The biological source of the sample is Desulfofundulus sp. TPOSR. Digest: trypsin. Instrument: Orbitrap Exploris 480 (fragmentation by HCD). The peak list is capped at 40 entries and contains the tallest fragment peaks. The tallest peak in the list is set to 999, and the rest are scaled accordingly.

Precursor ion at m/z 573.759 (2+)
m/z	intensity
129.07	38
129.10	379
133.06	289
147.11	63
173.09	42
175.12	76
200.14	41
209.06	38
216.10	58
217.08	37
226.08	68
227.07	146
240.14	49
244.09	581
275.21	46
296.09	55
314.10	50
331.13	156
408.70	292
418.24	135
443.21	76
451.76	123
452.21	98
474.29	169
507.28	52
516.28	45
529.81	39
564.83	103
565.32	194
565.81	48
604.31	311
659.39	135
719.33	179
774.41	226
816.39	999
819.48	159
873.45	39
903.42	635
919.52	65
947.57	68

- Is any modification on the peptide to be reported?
  No modifications to list.

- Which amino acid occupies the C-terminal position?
  Arginine, i.e. R.

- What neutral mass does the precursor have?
  (m/z − 1.00728) × 2 = 1145.503 Da.

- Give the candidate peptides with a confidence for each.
  DQSPDGESGVR
Estimated confidence: 99%

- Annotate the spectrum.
  y8 at 816.39 | y9 at 903.42 | b2 at 244.09 | y6 at 604.31 | y8++ at 408.70 | y7 at 719.33 | b3 at 331.13 | b2-NH3 at 227.07 | y4 at 418.24 | y9-H2O++ at 443.21 | y1 at 175.12 | b2-H2O at 226.08 | a2 at 216.10 | b3-NH3 at 314.10 | internal ES at 217.08

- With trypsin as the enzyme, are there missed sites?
  There are none.

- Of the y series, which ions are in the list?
  y1, y4, y6, y7, y8 and y9.

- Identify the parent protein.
  4Fe-4S dicluster domain-containing protein (SAMN02745219_00916, A0A1M6DHD7, Desulfofundulus thermosubterraneus), residues 257 to 267.

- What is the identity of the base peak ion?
  m/z 816.39 is identified as y8, representing the last 8 residues (PDGESGVR), charge 1+.